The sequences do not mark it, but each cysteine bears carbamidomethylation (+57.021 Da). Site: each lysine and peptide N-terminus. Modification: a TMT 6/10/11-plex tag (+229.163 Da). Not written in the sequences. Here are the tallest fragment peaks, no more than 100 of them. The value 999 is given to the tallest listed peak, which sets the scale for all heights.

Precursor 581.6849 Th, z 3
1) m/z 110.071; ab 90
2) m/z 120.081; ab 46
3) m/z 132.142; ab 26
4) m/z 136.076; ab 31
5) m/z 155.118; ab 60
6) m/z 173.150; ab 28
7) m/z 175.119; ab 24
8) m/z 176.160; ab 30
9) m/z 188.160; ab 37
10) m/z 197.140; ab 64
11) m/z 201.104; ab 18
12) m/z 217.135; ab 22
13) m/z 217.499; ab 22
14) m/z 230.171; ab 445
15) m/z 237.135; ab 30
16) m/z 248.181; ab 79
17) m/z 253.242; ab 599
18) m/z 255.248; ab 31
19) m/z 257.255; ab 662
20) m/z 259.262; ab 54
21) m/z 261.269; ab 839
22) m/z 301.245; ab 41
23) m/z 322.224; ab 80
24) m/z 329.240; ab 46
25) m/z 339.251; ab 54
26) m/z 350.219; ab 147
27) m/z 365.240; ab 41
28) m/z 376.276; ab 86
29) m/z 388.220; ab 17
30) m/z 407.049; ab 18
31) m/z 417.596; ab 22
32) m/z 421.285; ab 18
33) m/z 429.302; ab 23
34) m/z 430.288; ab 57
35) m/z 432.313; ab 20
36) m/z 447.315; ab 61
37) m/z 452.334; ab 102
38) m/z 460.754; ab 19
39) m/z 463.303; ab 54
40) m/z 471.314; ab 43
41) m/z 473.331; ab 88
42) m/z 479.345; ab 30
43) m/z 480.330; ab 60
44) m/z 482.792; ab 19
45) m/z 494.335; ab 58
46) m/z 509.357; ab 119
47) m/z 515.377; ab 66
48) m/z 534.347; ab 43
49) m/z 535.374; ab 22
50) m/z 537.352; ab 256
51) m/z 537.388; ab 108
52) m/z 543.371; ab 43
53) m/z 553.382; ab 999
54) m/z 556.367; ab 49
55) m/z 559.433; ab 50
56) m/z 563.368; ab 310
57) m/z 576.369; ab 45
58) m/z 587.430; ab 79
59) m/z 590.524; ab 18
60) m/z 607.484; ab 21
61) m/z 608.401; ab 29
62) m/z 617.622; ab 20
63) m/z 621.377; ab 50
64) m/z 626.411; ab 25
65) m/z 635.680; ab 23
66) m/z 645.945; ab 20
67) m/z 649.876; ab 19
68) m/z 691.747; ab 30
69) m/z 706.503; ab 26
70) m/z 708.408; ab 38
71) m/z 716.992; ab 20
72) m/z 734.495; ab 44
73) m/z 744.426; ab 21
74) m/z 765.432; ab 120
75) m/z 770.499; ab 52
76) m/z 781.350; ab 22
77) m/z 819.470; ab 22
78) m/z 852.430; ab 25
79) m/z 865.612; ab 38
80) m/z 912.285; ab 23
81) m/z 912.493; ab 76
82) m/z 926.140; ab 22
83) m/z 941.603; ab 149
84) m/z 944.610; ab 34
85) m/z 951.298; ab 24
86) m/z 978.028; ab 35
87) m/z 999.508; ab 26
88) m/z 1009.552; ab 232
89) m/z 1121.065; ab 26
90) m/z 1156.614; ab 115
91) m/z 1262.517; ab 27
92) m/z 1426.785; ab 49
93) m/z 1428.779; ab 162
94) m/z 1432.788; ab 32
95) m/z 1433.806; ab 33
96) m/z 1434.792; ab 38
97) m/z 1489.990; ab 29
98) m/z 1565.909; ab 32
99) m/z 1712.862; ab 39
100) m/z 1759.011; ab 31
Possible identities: {"KFPFGSSSAK": 0.90}
Elemental formula: C73[13C]12H134N15[15N]3O20
Calculated monoisotopic mass: 1742.0335 Da
Precursor mass error: -0.4 ppm
Matched intensity: 19%
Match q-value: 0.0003
Residues the ladder does not order: none
Ion assignments: F immonium = 120.081; tag ion = 230.171; y1 = 376.276; y2-H2O = 429.302; y2-NH3 = 430.288; y2 = 447.315; y3 = 534.347; a1 = 559.433; b1 = 587.430; y4 = 621.377; a2 = 706.503; y5 = 708.408; b2 = 734.495; y6 = 765.432; y7 = 912.493; y8 = 1009.552; y9 = 1156.614

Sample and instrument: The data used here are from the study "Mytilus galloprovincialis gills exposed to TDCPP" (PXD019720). Sample origin: Mytilus galloprovincialis. The protease used was trypsin. Instrument | LTQ Orbitrap Elite.